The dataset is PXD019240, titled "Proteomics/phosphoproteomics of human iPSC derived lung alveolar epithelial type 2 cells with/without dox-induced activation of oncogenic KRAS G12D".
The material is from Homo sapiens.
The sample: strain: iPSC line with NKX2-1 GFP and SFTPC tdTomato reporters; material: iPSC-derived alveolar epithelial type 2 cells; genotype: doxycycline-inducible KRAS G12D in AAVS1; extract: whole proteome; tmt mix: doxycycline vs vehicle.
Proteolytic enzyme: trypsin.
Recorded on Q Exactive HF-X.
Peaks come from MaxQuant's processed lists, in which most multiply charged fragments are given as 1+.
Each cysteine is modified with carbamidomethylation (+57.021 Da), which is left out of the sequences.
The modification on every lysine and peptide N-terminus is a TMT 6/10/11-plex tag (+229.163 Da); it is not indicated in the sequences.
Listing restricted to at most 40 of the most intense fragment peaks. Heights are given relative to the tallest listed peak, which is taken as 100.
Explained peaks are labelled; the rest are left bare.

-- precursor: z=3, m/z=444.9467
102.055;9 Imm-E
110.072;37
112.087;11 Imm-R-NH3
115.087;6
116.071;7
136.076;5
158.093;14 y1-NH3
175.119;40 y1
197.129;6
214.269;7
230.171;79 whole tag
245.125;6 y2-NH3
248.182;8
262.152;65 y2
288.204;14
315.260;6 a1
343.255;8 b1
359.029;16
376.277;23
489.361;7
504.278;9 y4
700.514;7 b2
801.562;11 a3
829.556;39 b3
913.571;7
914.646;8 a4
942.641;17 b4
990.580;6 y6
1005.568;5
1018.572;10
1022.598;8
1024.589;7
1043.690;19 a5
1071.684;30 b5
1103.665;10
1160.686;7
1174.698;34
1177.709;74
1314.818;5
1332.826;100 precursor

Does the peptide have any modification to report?
The answer is no.

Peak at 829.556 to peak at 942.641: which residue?
The observed gap, 113.085, agrees with the residue mass of leucine or isoleucine (L/I), 113.084.

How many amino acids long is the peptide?
Number of residues: 7.

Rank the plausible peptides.
LKELESR
Chance of being right: 0.99

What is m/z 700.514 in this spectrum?
m/z 700.514 is assigned as b2, that is, the first 2 residues (LK), charge 1+.

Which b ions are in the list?
b1, b2, b3, b4 and b5.

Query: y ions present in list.
y1, y2, y4 and y6.